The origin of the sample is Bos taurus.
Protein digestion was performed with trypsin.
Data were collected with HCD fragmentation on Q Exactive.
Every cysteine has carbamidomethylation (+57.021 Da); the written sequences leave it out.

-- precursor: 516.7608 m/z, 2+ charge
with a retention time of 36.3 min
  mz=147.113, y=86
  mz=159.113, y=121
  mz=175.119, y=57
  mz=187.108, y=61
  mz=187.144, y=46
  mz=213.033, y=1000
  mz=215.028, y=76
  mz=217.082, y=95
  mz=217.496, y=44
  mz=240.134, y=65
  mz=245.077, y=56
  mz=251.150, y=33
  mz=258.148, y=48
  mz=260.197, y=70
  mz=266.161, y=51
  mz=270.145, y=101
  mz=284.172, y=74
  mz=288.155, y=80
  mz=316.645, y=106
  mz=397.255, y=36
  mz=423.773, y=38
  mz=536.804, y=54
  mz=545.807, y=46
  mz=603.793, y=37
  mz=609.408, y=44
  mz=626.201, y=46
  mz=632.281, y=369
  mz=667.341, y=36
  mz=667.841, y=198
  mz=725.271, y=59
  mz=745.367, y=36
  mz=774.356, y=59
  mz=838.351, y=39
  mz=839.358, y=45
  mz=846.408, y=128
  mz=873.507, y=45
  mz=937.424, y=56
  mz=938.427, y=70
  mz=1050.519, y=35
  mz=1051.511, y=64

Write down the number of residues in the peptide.
9 residues long.

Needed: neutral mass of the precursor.
Subtract 1.00728 from the m/z and multiply the result by 2: 1031.507 Da.

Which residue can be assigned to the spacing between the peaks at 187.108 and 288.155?
The residue mass of threonine (T) is 101.048, which matches the gap of 101.047.

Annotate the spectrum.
{"175.119": "y1", "632.281": "y5", "316.645": "y5^2", "745.367": "y6", "846.408": "y7", "187.108": "b2", "288.155": "b3", "270.145": "b3-H2O", "159.113": "a2"}

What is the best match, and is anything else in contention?
SVTLPEACR, near certain

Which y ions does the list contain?
y1, y5, y6 and y7.